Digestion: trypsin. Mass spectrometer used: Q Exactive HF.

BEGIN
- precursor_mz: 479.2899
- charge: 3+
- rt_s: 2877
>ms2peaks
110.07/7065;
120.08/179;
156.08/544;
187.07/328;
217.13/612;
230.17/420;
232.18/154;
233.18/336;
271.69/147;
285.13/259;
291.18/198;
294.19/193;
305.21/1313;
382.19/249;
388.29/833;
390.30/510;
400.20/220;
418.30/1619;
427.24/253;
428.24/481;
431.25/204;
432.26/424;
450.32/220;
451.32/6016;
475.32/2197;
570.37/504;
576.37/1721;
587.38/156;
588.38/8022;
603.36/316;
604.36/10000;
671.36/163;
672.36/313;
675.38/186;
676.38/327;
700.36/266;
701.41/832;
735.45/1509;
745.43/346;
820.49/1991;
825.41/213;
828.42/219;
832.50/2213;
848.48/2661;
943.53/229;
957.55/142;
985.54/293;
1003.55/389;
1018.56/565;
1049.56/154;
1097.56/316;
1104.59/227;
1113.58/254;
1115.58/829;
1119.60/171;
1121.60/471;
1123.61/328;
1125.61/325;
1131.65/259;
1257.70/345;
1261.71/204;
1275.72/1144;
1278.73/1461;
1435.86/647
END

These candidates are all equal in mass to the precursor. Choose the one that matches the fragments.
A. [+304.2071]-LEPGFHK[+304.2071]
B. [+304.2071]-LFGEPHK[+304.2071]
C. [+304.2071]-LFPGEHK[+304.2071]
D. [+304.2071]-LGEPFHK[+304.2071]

D
Matched b and y ions stand at 8 for A, 6 for B, 6 for C and 11 for D.

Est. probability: 0.99
Matched peaks:
110.07  immonium H
120.08  immonium F
187.07  int. GE
285.13  int. FH
305.21  cleaved tag
382.19  int. PFH
390.30  a(1)
418.30  b(1)
451.32  y(1)
475.32  b(2)
570.37  y(2)-H2O
576.37  a(3)
588.38  y(2)
604.36  b(3)
701.41  b(4)
735.45  y(3)
820.49  a(5)
832.50  y(4)
848.48  b(5)
943.53  y(5)-H2O
957.55  a(6)
985.54  b(6)
1018.56  y(6)
1435.86  precursor